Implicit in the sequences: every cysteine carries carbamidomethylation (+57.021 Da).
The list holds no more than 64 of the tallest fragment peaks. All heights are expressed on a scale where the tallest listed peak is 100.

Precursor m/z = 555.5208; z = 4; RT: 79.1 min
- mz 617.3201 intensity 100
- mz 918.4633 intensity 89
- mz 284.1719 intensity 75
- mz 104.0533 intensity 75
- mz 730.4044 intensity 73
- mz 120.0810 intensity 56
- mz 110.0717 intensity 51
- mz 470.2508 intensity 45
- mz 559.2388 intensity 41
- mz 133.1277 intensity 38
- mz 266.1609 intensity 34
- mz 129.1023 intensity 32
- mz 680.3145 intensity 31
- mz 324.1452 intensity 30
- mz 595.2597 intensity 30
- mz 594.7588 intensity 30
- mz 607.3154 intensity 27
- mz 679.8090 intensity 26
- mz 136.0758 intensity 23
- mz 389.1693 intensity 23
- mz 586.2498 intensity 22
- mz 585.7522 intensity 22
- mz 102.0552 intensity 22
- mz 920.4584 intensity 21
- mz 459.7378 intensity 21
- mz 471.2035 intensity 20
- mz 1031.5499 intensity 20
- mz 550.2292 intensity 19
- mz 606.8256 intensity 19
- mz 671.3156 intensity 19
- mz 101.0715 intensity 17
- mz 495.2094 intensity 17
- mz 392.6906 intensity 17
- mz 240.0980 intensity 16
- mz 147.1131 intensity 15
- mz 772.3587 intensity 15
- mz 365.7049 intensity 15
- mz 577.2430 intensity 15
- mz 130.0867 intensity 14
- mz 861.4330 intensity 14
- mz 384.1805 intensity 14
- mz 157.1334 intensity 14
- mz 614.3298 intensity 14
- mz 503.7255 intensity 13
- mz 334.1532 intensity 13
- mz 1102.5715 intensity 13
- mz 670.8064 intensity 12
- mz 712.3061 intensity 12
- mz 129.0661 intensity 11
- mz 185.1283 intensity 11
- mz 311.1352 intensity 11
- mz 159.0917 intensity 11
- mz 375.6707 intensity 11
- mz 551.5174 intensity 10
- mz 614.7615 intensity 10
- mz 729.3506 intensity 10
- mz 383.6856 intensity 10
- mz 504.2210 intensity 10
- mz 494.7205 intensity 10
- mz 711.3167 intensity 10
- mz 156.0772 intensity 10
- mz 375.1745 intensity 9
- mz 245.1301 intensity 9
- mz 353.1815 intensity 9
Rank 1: EKHGYNMEQALGMLFWHK 99%
Modified residues: none
Formula: C101H147N27O26S2
Monoisotopic mass: 2218.0452 Da
Precursor mass error: +4.0 ppm
Share of listed intensity explained: 76%
Order taken from the database: E1-E8
Fragment matches:
  617.32 y4
  918.46 y7
  284.17 y2
  104.05 Imm-M
  730.40 y5
  120.08 Imm-F
  110.07 Imm-H
  470.25 y3
  559.24 b9++
  266.16 y2-H2O
  129.10 y1-H2O
  680.31 b12++ isotope
  324.15 int(WH)
  595.26 b10++ isotope
  594.76 b10++
  607.32 y10-NH3++
  679.81 b12++
  136.08 Imm-Y
  586.25 b10-NH3++
  585.75 b10-H2O++
  102.06 a1
  459.74 y7++
  1031.55 y8
  550.23 b9-H2O++
  101.07 Imm-Q
  495.21 b8++
  147.11 y1
  365.70 y5++
  130.09 y1-NH3
  861.43 y6
  157.13 int(AL-CO)
  334.15 int(FW)
  670.81 b12-H2O++
  712.31 b6-NH3
  185.13 int(AL)
  159.09 Imm-W
  711.32 b6-H2O
  245.13 int(ML)

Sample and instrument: The sample was sourced from Homo sapiens. Proteolysis was carried out with trypsin. Fragmented by HCD.